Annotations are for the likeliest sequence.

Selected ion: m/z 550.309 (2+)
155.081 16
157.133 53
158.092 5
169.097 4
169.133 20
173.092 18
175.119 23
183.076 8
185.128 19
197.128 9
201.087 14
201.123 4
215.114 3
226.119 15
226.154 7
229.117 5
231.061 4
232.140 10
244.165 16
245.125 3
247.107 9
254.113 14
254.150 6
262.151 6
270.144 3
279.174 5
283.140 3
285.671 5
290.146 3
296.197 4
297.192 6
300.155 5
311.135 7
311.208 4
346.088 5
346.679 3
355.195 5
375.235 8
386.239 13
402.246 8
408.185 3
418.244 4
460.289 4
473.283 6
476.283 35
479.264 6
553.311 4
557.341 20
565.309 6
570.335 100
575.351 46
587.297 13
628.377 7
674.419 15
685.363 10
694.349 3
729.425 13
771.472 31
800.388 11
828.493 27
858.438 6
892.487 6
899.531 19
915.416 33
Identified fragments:
y1 +R 175.119
y2 +S 262.151
y3 +L 375.235
y4 +T 476.283
y5 +V 575.351
y6 +V 674.419
y7 +P 771.472
y7 2+ 386.239
y8 +G 828.493
y9 +A 899.531
b2 +EA 201.087
y1-NH3 158.092
y2-NH3 245.125
y5-H2O 557.341
y5-H2O 2+ 279.174
b2-H2O 183.076
b3-H2O 254.113
b4-H2O 311.135
b5-H2O 408.185
a2 173.092
internal AGP 226.119
internal GPV 254.150
internal PVV 296.197
Sequence: EAAGPVVTLSR, probability 99%
Modified residues: none; Matched intensity: 43%; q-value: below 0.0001; Source protein: Peptidyl-dipeptidase, putative (SPO0414, Q5LWC8); Location: 209-219
Probably co-isolated: ALDDDPAGIGR, charge 2, m/z 550.27; its peaks: b2 185.128, y2 232.140, b3 300.155, y4 402.246, y5 473.283, y6 570.335, y7 685.363, y8 800.388, y9 915.416

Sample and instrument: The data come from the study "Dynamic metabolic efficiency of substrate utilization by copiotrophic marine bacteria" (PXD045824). Species listed for the study: Alteromonas macleodii and Ruegeria pomeroyi DSS-3. Sample conditions: strain: DSS-3; material: cells; medium: glucose + acetate. Enzyme used for proteolysis: trypsin. What were the spectra measured on? Orbitrap Fusion.